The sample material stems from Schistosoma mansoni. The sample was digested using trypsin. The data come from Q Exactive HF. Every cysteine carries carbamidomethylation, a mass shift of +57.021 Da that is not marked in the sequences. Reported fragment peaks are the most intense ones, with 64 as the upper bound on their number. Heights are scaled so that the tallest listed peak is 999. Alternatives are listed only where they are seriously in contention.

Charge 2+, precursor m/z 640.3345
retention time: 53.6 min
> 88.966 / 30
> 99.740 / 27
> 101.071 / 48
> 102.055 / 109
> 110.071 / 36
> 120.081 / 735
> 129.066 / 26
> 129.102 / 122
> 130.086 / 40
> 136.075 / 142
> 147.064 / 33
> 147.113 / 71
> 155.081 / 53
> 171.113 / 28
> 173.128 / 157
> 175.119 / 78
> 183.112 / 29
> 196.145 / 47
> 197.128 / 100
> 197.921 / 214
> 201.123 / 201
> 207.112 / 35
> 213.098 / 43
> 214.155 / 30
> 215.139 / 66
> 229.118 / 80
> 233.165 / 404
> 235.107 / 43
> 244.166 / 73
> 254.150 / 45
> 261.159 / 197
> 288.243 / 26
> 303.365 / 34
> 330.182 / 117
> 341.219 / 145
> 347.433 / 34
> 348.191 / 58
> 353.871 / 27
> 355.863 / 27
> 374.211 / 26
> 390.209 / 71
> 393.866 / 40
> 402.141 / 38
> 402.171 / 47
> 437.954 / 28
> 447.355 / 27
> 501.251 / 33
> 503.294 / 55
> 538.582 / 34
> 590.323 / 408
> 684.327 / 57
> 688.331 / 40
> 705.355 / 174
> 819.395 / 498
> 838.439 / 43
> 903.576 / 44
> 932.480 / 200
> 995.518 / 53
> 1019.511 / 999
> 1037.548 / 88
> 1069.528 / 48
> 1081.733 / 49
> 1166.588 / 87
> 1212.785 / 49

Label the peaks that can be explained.
| m/z | ion |
|---|---|
| 1019.511 | y9+ |
| 120.081 | Imm-F |
| 819.395 | y7+ |
| 590.323 | y5+ |
| 233.165 | a2+ |
| 201.123 | int(SL) |
| 932.480 | y8+ |
| 261.159 | b2+ |
| 705.355 | y6+ |
| 173.128 | int(SL-CO) |
| 330.182 | b3-H2O+ |
| 197.128 | int(IT-H2O) |
| 1166.588 | y10+ |
| 175.119 | y1+ |
| 390.209 | y3+ |
| 215.139 | int(IT) |
| 348.191 | b3+ |
| 503.294 | y4+ |
| 235.107 | int(FS) |
| 688.331 | y6-NH3+ |
| 207.112 | int(FS-CO) |
| 501.251 | y9-H2O++ |
| 183.112 | int(SL-H2O) |

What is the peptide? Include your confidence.
  LFSLNDSITNR, 99%

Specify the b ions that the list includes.
b2 and b3.

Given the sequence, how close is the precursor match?
Against the calculated m/z of 640.3357, the error is -1.8 ppm.

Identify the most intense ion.
For m/z 1019.511, the assignment is y9+: the last 9 residues (SLNDSITNR), charge 1+.

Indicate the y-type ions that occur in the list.
y1, y3, y4, y5, y6, y7, y8, y9 and y10.